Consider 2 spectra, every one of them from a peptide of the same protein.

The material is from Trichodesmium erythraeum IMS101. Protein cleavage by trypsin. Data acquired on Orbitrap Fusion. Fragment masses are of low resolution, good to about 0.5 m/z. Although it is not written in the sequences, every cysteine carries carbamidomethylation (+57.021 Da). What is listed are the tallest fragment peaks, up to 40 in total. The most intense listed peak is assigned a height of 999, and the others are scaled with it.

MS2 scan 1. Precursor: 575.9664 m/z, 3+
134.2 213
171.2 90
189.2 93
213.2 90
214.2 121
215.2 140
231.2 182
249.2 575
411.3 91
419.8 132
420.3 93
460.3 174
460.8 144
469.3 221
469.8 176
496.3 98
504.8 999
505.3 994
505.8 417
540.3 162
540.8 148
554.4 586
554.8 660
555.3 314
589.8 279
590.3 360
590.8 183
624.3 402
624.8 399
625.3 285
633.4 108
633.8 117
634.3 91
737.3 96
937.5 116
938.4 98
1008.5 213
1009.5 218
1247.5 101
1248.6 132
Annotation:
| m/z | ion |
|---|---|
| 134.2 | y1 +D |
| 249.2 | y2 +D |
| 624.3 | b5 |
| 737.3 | b6 +I |
| 419.8 | b7^2 +T |
| 937.5 | b8 +V |
| 1008.5 | b9 +A |
| 504.8 | b9^2 |
| 554.4 | b10^2 +V |
| 590.3 | b11^2 +A |
| 633.4 | b12^2 +S |
| 231.2 | y2-H2O |
| 460.3 | b8-H2O^2 or b13^3 |
| 469.3 | b8^2 or b4-H2O |
Candidate peptides:
1. KPTCHITVAVASLVDD: secure

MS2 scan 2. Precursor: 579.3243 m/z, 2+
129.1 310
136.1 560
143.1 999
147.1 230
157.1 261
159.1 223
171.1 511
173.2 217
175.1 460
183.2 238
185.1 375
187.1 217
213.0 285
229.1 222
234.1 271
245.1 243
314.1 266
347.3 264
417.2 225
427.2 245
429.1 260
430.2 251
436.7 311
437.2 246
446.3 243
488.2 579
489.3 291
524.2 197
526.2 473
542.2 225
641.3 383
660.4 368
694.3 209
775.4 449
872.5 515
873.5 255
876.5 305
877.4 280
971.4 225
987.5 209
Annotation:
| m/z | ion |
|---|---|
| 147.1 | y1 +K |
| 234.1 | y2 +S |
| 347.3 | y3 +I |
| 446.3 | y4 +V |
| 660.4 | y6 +TL |
| 775.4 | y7 +D |
| 872.5 | y8 +P |
| 436.7 | y8^2 |
| 987.5 | y9 +D |
| 171.1 | b2 +GI |
| 129.1 | y1-H2O |
| 694.3 | b7-H2O |
| 143.1 | a2 |
| 873.5 | y8 M+1 |
Candidate peptides:
1. GIDPDTLVISK: secure

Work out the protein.
Large ribosomal subunit protein uL22 (rplV, Q110B2).

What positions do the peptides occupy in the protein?
GIDPDTLVISK (69-79), KPTCHITVAVASLVDD (104-119).

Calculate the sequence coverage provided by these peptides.
Residues covered: 27; residues in the protein: 119; coverage: 23%.